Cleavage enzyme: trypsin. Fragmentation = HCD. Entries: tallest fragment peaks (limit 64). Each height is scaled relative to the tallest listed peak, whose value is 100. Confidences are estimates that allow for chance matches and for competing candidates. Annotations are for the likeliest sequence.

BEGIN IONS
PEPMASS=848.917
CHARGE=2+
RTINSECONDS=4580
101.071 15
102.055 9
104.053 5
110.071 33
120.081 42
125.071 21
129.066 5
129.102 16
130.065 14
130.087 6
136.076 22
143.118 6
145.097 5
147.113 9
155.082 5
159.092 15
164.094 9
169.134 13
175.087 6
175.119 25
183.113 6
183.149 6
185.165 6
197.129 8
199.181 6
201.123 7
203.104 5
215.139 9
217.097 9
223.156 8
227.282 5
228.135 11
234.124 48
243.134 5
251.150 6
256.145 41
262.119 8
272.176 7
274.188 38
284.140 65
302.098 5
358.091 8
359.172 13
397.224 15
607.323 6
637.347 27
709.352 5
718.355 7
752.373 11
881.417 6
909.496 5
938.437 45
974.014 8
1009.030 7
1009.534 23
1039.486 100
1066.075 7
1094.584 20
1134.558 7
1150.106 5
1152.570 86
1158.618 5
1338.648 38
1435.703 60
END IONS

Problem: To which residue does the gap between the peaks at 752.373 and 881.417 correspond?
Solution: gap=129.044; residue=glutamate (E); residue mass=129.043

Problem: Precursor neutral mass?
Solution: 1695.819 Da, i.e. (m/z − 1.00728) × 2.

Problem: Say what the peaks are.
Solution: y1 = 175.12; y4 = 637.35; y5 = 752.37; y6 = 881.42; y7 = 938.44; y8 = 1039.49; y9 = 1152.57; y10 = 1338.65; y11 = 1435.70; y11++ = 718.36; b2 = 262.12; b3 = 359.17; y9-H2O = 1134.56; y11-H2O++ = 709.35; a2 = 234.12; int(LT-H2O) = 197.13; int(LT) = 215.14; int(PW-CO) = 256.15; int(PW) = 284.14; int(GED) = 302.10; int(PWL) = 397.22; immonium E = 102.06; immonium F = 120.08; immonium Y = 136.08; immonium W = 159.09

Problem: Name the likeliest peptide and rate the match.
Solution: NFPWLTGEDYWLR
Certainty: 0.90
Lower-ranked matches: none close